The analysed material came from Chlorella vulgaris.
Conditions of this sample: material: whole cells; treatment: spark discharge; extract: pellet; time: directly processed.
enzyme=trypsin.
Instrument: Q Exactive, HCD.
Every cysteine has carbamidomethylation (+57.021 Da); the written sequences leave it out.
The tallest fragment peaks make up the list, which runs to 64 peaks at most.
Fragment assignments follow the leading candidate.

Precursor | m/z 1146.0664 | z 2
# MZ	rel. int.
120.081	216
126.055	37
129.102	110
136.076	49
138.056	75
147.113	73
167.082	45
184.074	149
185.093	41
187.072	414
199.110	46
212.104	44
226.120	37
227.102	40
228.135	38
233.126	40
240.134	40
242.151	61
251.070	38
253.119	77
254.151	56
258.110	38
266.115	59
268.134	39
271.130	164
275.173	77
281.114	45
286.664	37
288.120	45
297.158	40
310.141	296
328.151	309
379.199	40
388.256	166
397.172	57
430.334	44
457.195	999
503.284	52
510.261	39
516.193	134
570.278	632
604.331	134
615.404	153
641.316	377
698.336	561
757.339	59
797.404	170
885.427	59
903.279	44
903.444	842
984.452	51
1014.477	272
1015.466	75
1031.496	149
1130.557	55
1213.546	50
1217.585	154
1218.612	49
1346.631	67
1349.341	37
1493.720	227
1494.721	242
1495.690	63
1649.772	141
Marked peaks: y1 at 147.113; y3 at 275.173; y4 at 388.256; y5 at 503.284; y6 at 604.331; y9 at 903.444; y10 at 1031.496; y11 at 1130.557; y12 at 1217.585; y13 at 1346.631; y14 at 1493.720; y16 at 1649.772; y1-H2O at 129.102; y9-H2O at 885.427; y10-NH3 at 1014.477; b3-H2O at 254.151; AGV internal at 228.135; IAG internal at 242.151; TGE internal at 288.120; PSDTD internal at 516.193; immonium F at 120.081; y14+i at 1494.721
Possible peptides:
* AVTGEIAGVFESVQPSDTDLGAK (prob. 90%)
PTMs: none
Molecular formula: C99H159N25O37
Calculated mass: 2290.1329 Da
Error: -6.4 ppm
Explained intensity: 37%
Cleavages seen: 12 of 22
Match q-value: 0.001
Source protein: 33kDa oxygen evolving protein of photosystem II (D9Q98_002581, A0A9D4TTL9)
Peptide ends: one end was not made by the enzyme
Order not shown by the fragments: A1-A7, G8-V9, P15-D17, G21-A22